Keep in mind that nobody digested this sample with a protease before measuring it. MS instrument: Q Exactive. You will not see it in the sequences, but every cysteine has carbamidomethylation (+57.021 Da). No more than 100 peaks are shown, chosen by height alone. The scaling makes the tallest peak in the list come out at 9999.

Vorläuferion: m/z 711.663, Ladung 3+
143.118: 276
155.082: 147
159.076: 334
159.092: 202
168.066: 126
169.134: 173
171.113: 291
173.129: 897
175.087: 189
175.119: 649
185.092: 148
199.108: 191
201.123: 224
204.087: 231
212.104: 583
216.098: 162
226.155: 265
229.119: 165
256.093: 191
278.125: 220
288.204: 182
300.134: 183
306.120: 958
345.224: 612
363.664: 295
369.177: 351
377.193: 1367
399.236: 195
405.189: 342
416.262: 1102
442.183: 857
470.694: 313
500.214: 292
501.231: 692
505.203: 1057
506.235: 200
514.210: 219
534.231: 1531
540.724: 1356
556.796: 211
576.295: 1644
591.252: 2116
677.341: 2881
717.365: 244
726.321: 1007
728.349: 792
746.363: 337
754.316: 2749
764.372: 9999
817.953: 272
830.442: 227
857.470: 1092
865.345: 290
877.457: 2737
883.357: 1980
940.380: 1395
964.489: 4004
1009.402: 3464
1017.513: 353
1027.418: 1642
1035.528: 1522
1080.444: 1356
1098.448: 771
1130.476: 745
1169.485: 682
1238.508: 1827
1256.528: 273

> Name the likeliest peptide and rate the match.
[Gln->pyro-Glu]-QGHVEGYEGSAASISTCAGLR - 99%

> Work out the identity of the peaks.
internal GL-CO (143.118) | internal SA (159.076) | internal GL (171.113) | internal SI-CO (173.129) | y1 (175.119) | internal SI (201.123) | internal GSA (216.098) | internal VE (229.119) | a3 (278.125) | y2 (288.204) | b3 (306.120) | y3 (345.224) | a4 (377.193) | y4-NH3 (399.236) | b4 (405.189) | y4 (416.262) | b8++ (442.183) | b9++ (470.694) | b10-H2O++ (505.203) | a5 (506.235) | b10++ (514.210) | b5 (534.231) | b11-H2O++ (540.724) | y5 (576.295) | b6 (591.252) | y6 (677.341) | a7 (726.321) | y7-H2O (746.363) | b7 (754.316) | y7 (764.372) | b8-H2O (865.345) | y8 (877.457) | b8 (883.357) | b9 (940.380) | y9 (964.489) | b10-H2O (1009.402) | y10-H2O (1017.513) | b10 (1027.418) | y10 (1035.528) | b11-H2O (1080.444) | b11 (1098.448) | b12 (1169.485) | b13-H2O (1238.508) | b13 (1256.528)

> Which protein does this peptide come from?
Disintegrin and metalloproteinase domain-containing protein 8 (Adam8, Q05910, Mus musculus), residues 106 to 126.